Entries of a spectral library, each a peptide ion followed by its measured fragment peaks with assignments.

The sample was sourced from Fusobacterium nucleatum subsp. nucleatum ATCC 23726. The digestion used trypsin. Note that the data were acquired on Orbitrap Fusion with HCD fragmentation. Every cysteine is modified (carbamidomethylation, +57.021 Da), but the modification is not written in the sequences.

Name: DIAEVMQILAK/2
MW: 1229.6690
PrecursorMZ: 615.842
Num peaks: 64
120.081 2
129.102 5 y1-H2O
130.086 3 y1-NH3
141.102 3
147.113 9 y1
156.102 4
157.134 2 int IA-CO
173.092 6 int AE-CO
173.129 19
173.455 4
183.113 5
183.149 5
185.092 2
185.129 2 int IA
187.145 3
199.181 8 int IL-CO
200.140 2 y2-H2O
201.087 14 int AE
201.124 100 a2
211.144 3
215.139 3
218.150 8 y2
227.176 6 int IL
229.119 33 b2
242.150 3 int QI
243.134 5
260.107 14 int MQ
262.140 4
282.182 3
296.125 2
300.102 2
300.156 16 b3
314.136 2
317.129 3
330.166 2
331.235 11 y3
355.235 2 int QIL
359.176 10 int VMQ
373.191 8 int MQI
409.209 7
429.199 5 b4
444.319 8 y4
472.260 3 int VMQI
486.275 2 int MQIL
488.219 3 int EVMQ
496.241 3
520.242 4
537.268 2
559.255 5
572.378 5 y5
601.304 3
672.340 4
703.418 13 y6
725.331 5
726.333 5
789.385 4
802.487 11 y7
854.375 3
855.376 4
931.530 6 y8
954.443 2
1002.566 8 y9
1064.445 2
1163.510 2
Match confidence: 99%

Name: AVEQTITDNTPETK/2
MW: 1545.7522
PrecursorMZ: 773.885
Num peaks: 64
130.087 5 y1-NH3
143.118 57 a2
147.113 13 y1
149.159 6
149.165 7
149.171 14
149.177 12
149.183 7
149.189 6
171.113 41 b2
173.452 16
175.119 14
186.124 5
187.144 6 int TI-CO
200.139 5
204.135 21
207.114 5
212.103 9 int QT-H2O
215.139 7 int TI
226.082 8
227.103 7 int PE
229.119 7 int VE
230.114 6 int QT
240.098 29 int EQ-H2O
241.082 6
244.093 37
248.161 32 y2
258.109 21 int EQ
297.156 12
299.173 5
300.156 10 b3
317.182 6
317.219 35
323.136 13
324.120 6
325.151 21
328.151 14 int TPE
341.146 23 int EQT-H2O
343.162 73
357.177 8 int VEQ
359.156 6 int EQT
359.241 5
408.225 9
428.215 9 b4
428.252 8
430.303 13
432.173 9 int TDNT
438.235 8
456.246 36 y4-H2O
474.256 100 y4
511.252 8 b5-H2O
570.332 6
575.304 13 y5
689.347 18 y6
709.363 18
755.411 6
756.408 19
804.373 25 y7
887.411 8 y8-H2O
905.421 63 y8
1018.504 28 y9
1101.543 5 y10-H2O
1119.552 29 y10
1230.587 8 y11-NH3
Match confidence: 99%

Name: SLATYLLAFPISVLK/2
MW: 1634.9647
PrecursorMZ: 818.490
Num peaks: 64
136.076 30 imm. Y
147.113 12 y1
173.092 15 int AT
173.128 67 a2
173.456 30
183.149 21 int PI-CO
185.129 8 int LA
185.165 10 int VL-CO
201.123 69 b2
211.144 19 int PI
213.160 9 int VL
219.112 7 int AF
227.175 9 int LL
237.124 20 int TY-CO
245.128 8 int FP
249.160 11 int YL-CO
260.197 21 y2
265.118 21 int TY
268.165 10
272.161 30 b3
277.155 13 int YL
280.166 21 int PIS-H2O
291.171 8
298.176 20 int PIS
298.213 8 int LLA
316.167 9 int AFP
318.145 22 int ATY-H2O
336.156 8 int ATY
337.187 14
346.177 7
355.198 38 b4-H2O
358.213 6 int FPI
359.266 11 y3
369.250 11
373.209 14 b4
378.203 12 int TYL
379.235 33
390.239 7 int YLL
392.182 7
397.245 28 int PISV
405.177 7
429.214 8
429.251 13 int LAFP
431.230 8
446.298 48 y4
449.241 8 int LATY
490.267 9
492.320 7
500.251 22
510.329 21 int PISVL
516.319 8
518.262 28 b5-H2O
526.303 10
536.273 8 b5
544.314 8
597.340 15
631.345 16 b6-H2O
656.435 100 y6
728.434 9
803.504 54 y7
874.541 46 y8
987.625 46 y9
1100.708 30 y10
1263.772 13 y11
Match confidence: 99%

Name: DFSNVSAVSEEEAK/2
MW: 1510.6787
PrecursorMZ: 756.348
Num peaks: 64
129.102 14 y1-H2O
130.086 6 y1-NH3
136.076 4
147.113 19 y1
173.128 5
173.457 4
175.087 4
183.149 7
185.165 6
186.124 7 int NV-CO
201.124 9 y2-NH3
202.083 18 int SN
211.144 9
213.160 4
214.119 5 int NV
217.082 6 int SE
217.098 4
218.150 14 y2
235.108 77 a2
244.166 5
251.151 5
258.145 4 int VSA
259.093 7 int EE
260.197 7
263.103 34 b2
284.161 25
289.155 5
301.151 7 int SNV
302.172 21
317.151 4
329.183 9 y3-H2O
332.125 13 b3-H2O
339.240 4
346.125 7 int SEE
347.193 8 y3
350.135 7 b3
350.219 17
355.235 4
357.250 100
383.230 13
446.168 12 b4-H2O
456.318 6
458.226 5 y4-H2O
463.304 9
464.179 6 b4
475.168 5 int SEEE
476.236 13 y4
518.225 4
529.282 6
544.326 4
546.210 4
557.368 4
563.247 11 b5
605.279 6 y5
656.373 4
692.312 37 y6
732.308 4
791.380 21 y7
796.375 4
862.418 20 y8
949.450 67 y9
1048.518 11 y10
1162.561 7 y11
1249.595 4 y12
Match confidence: 99%

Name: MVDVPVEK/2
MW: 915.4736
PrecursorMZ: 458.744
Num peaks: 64
102.055 11 imm. E
104.053 46 imm. M
110.071 2
120.081 3
129.102 22 y1-H2O
130.050 3
130.086 9 y1-NH3
136.076 3
145.097 2
147.113 17 y1
155.118 4
157.134 3
158.100 57
169.134 24 int VP-CO
175.119 2
183.113 3
186.088 5
187.108 7 int VD-CO
197.129 31 int VP
200.140 3
201.124 2
203.122 100 a2
205.117 2
215.103 8 int VD
215.139 5
228.135 2
230.150 2
231.117 9 b2
239.151 13
240.135 10
248.161 9
256.177 8
258.145 33 y2-H2O
276.156 37 y2
287.136 3
298.177 3
312.156 12 int DVP
314.172 3 int VDV
326.172 36 int PVE
344.182 5
346.144 9 b3
361.245 4
375.225 8 y3
383.229 2
385.209 2
411.225 5 int VDVP
425.240 2 int VPVE
426.283 2
442.314 4
452.299 6
454.267 5 y4-H2O
470.309 6
472.277 96 y4
475.288 4
540.268 3
546.325 5
555.326 2
571.349 21 y5
599.352 10
647.372 3
686.373 17 y6
700.399 5
728.394 4
785.440 7 y7
Match confidence: 99%